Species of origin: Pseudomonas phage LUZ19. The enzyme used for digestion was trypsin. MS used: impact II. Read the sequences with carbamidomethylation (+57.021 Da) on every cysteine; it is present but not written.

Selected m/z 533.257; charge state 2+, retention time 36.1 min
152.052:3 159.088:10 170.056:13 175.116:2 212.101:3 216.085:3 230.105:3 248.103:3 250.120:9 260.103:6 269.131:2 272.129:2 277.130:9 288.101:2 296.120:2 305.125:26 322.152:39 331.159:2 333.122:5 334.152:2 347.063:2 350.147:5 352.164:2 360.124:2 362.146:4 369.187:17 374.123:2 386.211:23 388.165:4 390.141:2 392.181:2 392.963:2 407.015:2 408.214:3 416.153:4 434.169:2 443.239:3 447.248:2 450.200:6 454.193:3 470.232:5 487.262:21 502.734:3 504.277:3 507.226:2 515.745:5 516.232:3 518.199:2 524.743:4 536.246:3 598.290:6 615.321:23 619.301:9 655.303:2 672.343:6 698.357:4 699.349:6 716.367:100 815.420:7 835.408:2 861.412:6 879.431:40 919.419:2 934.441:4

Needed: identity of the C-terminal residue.
Arginine, i.e. R.

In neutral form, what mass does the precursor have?
1064.499 Da, the result of (m/z minus 1.00728) times 2.

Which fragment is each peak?
175.116 [y1 +R], 386.211 [y3 +PN], 487.262 [y4 +T], 615.321 [y5 +Q], 716.367 [y6 +T], 879.431 [y7 +Y], 350.147 [b2 +WY], 369.187 [y3-NH3], 470.232 [y4-NH3], 598.290 [y5-NH3], 698.357 [y6-H2O], 699.349 [y6-NH3], 861.412 [y7-H2O], 322.152 [a2], 524.743 [precursor-NH3^2+], 212.101 [int PN], 331.159 [int TQT]

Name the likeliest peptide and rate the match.
WYTQTPNR - very high

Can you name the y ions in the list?
y1, y3, y4, y5, y6 and y7.

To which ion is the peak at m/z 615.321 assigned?
Assignment for m/z 615.321: y5, i.e. the last 5 residues (QTPNR), charge 1+.

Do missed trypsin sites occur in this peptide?
The peptide contains none.

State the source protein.
Internal virion protein (gp36, A9J7C3), residues 862 to 869.